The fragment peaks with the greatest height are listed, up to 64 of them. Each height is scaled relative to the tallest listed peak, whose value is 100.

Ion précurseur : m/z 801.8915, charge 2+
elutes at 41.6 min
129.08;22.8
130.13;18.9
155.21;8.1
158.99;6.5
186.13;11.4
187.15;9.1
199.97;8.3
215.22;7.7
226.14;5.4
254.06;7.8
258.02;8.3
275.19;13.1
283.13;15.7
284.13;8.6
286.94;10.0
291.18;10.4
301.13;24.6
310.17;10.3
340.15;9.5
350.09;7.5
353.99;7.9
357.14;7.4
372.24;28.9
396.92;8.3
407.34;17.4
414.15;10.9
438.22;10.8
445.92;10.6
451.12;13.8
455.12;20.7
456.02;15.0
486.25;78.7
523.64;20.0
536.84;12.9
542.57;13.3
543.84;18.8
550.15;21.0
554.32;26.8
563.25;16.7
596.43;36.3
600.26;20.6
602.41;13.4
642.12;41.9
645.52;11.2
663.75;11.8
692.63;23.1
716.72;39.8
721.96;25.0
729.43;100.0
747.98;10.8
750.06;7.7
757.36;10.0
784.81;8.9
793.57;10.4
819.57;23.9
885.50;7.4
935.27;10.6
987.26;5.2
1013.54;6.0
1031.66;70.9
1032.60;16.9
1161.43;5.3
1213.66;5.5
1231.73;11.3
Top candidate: DANATVPDAFDPNKK
P(correct): 0.99
Modified residues: none
Molecular formula: C69H107N19O25
Calculated mass: 1601.7686 Da
Mass error: -0.1 ppm
Explained intensity: 34%
Backbone bonds with an ion: 6 of 14
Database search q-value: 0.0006
Precursor neutral mass: 1601.768 Da
Annotated peaks: [(129.08, "y1-H2O"), (158.99, "a2"), (275.19, "y2"), (283.13, "b3-H2O"), (301.13, "b3"), (353.99, "b4-H2O"), (372.24, "b4"), (455.12, "b5-H2O"), (486.25, "y4"), (554.32, "b6-H2O"), (819.57, "y7"), (1013.54, "y9-H2O"), (1031.66, "y9"), (1032.60, "y9 isotope"), (1213.66, "y11-H2O"), (1231.73, "y11")]

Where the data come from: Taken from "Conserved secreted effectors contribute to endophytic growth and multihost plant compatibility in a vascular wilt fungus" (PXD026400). The sample originates from Fusarium oxysporum f. sp. lycopersici 4287. The study looks for fungal effectors (Early Root Compatibility effectors) that Fusarium oxysporum secretes during early growth on host and non-host plant roots. Secreted proteins were profiled by LC-MS/MS from apoplastic fluid of infected tomato roots or from fungal culture filtrate. Only one run, likely a culture filtrate sample, is included here. Sample conditions: strain: 4287; extract: secreted proteins, 3 kDa cutoff concentrate, in-gel trypsin digest. Digestion protease: trypsin. Data acquired on LTQ Orbitrap Elite. Fragment m/z values are accurate only to about 0.5.